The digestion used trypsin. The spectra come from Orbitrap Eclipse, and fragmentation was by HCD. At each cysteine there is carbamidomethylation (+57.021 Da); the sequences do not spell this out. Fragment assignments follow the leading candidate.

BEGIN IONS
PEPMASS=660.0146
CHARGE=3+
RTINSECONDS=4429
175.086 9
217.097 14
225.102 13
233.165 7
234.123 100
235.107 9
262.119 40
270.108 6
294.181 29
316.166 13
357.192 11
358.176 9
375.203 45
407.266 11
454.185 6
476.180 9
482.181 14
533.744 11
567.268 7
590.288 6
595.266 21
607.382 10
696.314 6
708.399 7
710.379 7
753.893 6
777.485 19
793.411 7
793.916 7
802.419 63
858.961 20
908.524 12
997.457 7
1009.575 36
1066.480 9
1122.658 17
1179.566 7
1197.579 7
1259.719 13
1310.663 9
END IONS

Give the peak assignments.
234.123 -> a2+, 262.119 -> b2+, 294.181 -> y2+, 357.192 -> b3-H2O+, 358.176 -> b3-NH3+, 375.203 -> b3+, 407.266 -> y3+, 482.181 -> internal-PSCH, 595.266 -> internal-PSCHL, 607.382 -> y5+, 696.314 -> internal-PSCHLT, 710.379 -> y12++, 753.893 -> y13++, 777.485 -> y7+, 793.411 -> y14-H2O++, 793.916 -> y14-H2O++ 13C, 802.419 -> y14++, 858.961 -> y15++, 908.524 -> y8+, 1009.575 -> y9+, 1122.658 -> y10+, 1259.719 -> y11+

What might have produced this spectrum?
NFLPSCHLTMGLSLLFK, 99%

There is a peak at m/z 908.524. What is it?
You are looking at y8+ at m/z 908.524, which corresponds to the last 8 residues (MGLSLLFK), charge 1+.

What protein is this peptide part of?
Ribosome quality control complex subunit NEMF homolog (Clbn, Q9VBX1), residues 641 to 657; it is shared, with other genes numbering 1.